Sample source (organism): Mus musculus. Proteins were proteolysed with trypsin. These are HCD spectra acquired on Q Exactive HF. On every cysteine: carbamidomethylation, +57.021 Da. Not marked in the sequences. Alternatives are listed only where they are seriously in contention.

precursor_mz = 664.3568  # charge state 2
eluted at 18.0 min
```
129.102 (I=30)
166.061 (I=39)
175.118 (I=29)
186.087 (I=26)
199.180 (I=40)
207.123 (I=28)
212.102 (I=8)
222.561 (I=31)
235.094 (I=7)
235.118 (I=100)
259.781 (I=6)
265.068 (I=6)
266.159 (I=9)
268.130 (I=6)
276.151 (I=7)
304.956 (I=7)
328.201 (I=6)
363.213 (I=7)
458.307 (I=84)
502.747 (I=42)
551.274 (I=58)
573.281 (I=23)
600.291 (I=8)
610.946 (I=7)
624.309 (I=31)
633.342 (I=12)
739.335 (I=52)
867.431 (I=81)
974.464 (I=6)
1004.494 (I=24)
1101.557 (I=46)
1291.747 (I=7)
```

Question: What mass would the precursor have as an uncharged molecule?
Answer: Result 1326.699 Da; calc: (m/z − 1.00728) × 2.

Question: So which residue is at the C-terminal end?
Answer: It is arginine (R).

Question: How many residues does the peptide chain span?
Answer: 11 residues long.

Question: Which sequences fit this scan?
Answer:
1. LIPHKDYTANR: 99%

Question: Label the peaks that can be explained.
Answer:
  175.118 y1
  186.087 int(AN)
  199.180 a2
  207.123 int(PH-CO)
  235.118 int(PH)
  266.159 int(HK)
  363.213 int(PHK)
  502.747 y8++
  551.274 y9++
  624.309 y5
  739.335 y6
  867.431 y7
  1004.494 y8